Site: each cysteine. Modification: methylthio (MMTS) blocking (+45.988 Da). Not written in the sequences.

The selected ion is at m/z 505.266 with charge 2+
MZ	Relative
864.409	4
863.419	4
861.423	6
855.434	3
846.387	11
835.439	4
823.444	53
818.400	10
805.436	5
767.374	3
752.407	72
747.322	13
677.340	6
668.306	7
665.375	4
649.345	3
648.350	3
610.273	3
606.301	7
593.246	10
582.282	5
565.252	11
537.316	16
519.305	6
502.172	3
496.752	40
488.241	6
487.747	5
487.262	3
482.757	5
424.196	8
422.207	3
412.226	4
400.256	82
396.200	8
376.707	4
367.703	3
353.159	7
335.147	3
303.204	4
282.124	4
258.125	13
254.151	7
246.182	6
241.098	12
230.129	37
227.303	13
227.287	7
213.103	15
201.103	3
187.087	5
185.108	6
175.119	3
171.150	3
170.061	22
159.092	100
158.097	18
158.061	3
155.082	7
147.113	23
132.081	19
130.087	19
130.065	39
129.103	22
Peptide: WASQHPGVK - confident, 99%
Mods: none
Chemical formula: C46H68N14O12
Bonds covered: 8 of 8
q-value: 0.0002
Neutral mass: 1008.517 Da
Stretches of unproven order: none
Fragment assignments: 147.113 is y1, 246.182 is y2, 303.204 is y3, 400.256 is y4, 537.316 is y5, 665.375 is y6, 752.407 is y7, 376.707 is y7++, 823.444 is y8, 412.226 is y8++, 258.125 is b2, 610.273 is b5, 863.419 is b8, 129.103 is y1-H2O, 130.087 is y1-NH3, 648.350 is y6-NH3, 367.703 is y7-H2O++, 805.436 is y8-H2O, 593.246 is b5-NH3, 747.322 is b7-NH3, 846.387 is b8-NH3, 230.129 is a2, 582.282 is a5, 496.752 is prec-NH3++, 155.082 is int. PG, 254.151 is int. PGV, 335.147 is int. SQH-H2O, 353.159 is int. SQH, 424.196 is int. ASQH, 159.092 is W immonium

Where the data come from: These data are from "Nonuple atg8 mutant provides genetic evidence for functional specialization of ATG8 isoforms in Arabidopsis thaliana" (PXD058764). Derived from Arabidopsis thaliana. Conditions of this sample: strain: Col-0; material: seedlings, 7-day-old; extract: streptavidin pull-down of biotinylated proteins, on-bead trypsin digest. For digestion, trypsin was used. Spectra were recorded on Orbitrap Exploris 480 using HCD fragmentation.